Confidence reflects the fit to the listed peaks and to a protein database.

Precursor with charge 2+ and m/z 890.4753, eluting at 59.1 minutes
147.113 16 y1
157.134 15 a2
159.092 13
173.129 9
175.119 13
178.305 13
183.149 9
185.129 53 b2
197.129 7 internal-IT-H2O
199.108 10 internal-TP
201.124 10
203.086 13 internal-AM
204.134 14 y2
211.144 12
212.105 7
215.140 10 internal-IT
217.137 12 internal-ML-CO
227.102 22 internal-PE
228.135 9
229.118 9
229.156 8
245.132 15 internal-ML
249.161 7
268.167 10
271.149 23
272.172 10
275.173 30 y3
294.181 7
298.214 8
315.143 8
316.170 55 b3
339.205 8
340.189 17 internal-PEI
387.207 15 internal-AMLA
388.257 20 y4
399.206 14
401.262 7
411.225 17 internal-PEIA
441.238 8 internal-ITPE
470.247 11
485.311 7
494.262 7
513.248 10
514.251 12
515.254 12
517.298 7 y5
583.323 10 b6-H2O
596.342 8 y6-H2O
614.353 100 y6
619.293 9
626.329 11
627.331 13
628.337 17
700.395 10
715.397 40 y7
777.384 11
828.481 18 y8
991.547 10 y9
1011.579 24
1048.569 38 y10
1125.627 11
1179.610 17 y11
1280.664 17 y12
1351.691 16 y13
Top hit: IAMLATMGYITPEIAGK
How sure: almost certain
Calculated mass: 1778.9311 Da; Share of listed intensity explained: 63%; Bond coverage: 15 of 16; Precursor neutral mass: 1778.936 Da

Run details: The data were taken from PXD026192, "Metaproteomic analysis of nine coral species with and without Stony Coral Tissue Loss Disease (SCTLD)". Sample conditions: organism: Pseudodiploria strigosa; material: coral nubbin (tissue with skeleton). The peptides come from proteins digested with trypsin. Analysis was carried out on Orbitrap Fusion Lumos.